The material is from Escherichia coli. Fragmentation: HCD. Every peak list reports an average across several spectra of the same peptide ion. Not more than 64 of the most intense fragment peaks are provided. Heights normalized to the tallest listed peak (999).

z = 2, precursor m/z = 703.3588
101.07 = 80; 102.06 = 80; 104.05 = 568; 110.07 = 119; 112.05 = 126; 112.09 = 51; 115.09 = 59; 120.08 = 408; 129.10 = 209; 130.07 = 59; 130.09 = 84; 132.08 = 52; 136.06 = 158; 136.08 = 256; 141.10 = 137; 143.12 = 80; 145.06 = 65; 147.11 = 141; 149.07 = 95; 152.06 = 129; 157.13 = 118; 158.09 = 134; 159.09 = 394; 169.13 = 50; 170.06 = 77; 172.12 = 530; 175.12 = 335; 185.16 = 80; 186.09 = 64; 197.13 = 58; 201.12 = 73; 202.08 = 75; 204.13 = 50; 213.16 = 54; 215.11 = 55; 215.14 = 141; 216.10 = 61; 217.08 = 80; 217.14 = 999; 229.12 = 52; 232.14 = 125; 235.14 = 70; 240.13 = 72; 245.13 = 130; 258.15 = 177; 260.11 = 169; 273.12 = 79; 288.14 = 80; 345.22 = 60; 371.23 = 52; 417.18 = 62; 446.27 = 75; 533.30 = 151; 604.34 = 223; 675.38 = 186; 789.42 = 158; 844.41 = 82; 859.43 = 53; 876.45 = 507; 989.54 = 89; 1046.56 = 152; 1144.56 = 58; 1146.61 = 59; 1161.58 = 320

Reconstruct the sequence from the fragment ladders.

The uncharged mass of the precursor at m/z 703.3588 (2+) is 1404.703 Da.

y series, reading in from the C-terminus, initial value water plus a proton (19.018):
y1 175.12: +156.10 = R
y2 232.14: +57.02 = G
y3 345.22: +113.08 = L/I
y4 446.27: +101.05 = T
y5 533.30: +87.03 = S
y6 604.34: +71.04 = A
y7 675.38: +71.04 = A
y8 789.42: +114.04 = N
y9 876.45: +87.03 = S
y10 989.54: +113.09 = L/I
y11 1046.56: +57.02 = G
y12 1161.58: +115.02 = tentatively D
The last y ion falls 244.13 short of MH+, which corresponds to possibly F + P, or L/I + M

b series | from N-terminus | start H+ (1.007):
b2 245.13: +244.12 = possibly F + P, or L/I + M
b4 417.18: +172.05 = possibly D + G

From these steps alone: {244.12}{115.02}GLSNAASTLGR. Each L may be isoleucine.

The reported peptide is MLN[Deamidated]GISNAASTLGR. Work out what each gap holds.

The gap of 244.12 is ML, calculated 244.125.
The gap of 115.02 is N[Deamidated], calculated 115.027.
Whole peptide: calculated 1404.703 Da, measured 1404.703.

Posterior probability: 99%
Fragment ions:
ion	m/z
imm(M)	104.05
imm(R-NH3)	112.09
y1-NH3	158.09
y1	175.12
NA internal	186.09
TL-H2O internal	197.13
IS internal	201.12
SN internal	202.08
y2-NH3	215.11
TL internal	215.14
a2	217.14
LN[Deamidated] internal	229.12
y2	232.14
b2	245.13
SNA internal	273.12
y3	345.22
b4	417.18
y4	446.27
y5	533.30
y6	604.34
y7	675.38
y8	789.42
y9-NH3	859.43
y9	876.45
y10	989.54
y11	1046.56
y12-NH3	1144.56
y12	1161.58